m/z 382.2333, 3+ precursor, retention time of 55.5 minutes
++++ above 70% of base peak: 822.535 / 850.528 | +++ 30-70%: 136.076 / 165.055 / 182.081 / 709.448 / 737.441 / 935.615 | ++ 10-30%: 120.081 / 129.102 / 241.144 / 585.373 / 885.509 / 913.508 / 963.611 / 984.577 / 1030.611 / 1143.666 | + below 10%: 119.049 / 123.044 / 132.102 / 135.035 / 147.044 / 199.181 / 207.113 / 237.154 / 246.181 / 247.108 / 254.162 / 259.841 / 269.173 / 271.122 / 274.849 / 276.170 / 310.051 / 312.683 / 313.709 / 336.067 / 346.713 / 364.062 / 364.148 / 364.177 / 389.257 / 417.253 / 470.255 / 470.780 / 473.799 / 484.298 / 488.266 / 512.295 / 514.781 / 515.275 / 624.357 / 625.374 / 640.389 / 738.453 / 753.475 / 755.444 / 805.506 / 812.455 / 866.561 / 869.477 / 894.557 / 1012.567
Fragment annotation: 182.081 [y1 +Y], 624.357 [b5], 312.683 [b5++], 737.441 [b6 +I], 850.528 [b7 +L], 963.611 [b8 +L], 1030.611 [y8-NH3], 417.253 [b7-NH3++], 473.799 [b8-NH3++], 709.448 [a6], 822.535 [a7], 935.615 [a8], 512.295 [int NRQI], 136.076 [immonium Y]
Candidate peptides:
#1 PKNRQILLY - confident, 99%
Theoretical neutral mass: 1143.6764 Da | Precursor error: +1.4 ppm | Intensity explained: 58% | Backbone bonds with an ion: 4 of 8 | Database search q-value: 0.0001 | Protein match: Probable ATP-dependent RNA helicase DDX6 (DDX6, P26196) | Position in protein: 268-276 | Organism: Homo sapiens | Neutral mass: 1143.678 Da | Order not shown by the fragments: P1-Q5

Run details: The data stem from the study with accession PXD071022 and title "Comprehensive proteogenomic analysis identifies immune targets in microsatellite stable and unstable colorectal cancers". Material from Homo sapiens was analysed. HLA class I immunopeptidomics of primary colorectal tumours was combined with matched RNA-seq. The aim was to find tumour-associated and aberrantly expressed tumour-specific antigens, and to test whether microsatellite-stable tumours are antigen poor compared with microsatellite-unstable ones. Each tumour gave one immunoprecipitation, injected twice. Experimental condition: material: primary tumor tissue (colon); clinical group: colorectal adenocarcinoma; extract: HLA class I peptides (W6/32 immunoprecipitation). Digestion protocol: none (no protease). Instrument used: Orbitrap Ascend.